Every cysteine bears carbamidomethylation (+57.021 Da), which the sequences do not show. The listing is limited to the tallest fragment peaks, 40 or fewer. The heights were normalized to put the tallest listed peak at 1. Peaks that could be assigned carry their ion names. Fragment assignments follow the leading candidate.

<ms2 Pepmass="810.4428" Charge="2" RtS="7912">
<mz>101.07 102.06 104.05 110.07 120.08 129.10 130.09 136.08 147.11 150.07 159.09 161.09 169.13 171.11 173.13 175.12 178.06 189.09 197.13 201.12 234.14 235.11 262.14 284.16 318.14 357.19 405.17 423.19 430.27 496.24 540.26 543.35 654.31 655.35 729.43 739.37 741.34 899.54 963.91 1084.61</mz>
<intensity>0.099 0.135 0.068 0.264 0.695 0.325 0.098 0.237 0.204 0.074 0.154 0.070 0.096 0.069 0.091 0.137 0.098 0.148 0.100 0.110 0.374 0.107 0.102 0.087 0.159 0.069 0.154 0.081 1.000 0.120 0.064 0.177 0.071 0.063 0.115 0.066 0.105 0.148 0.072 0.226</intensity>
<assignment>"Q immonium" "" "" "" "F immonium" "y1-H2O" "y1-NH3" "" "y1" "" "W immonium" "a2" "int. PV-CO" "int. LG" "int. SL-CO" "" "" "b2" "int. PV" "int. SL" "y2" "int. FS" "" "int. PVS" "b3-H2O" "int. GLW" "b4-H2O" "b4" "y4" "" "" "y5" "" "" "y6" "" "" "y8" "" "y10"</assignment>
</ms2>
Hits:
1. STFSLGQGLWLPVSK, probability 0.99
Mods: none; Formula: C76H118N18O21; Share of listed intensity explained: 75%; Bond coverage: 9 of 14; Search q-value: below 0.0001

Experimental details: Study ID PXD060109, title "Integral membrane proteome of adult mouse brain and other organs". Origin (species): Mus musculus. Recorded for this sample: genotype: wild type; material: forebrain; extract: integral membrane fraction (carbonate-extracted); time: adult. For digestion, trypsin was used.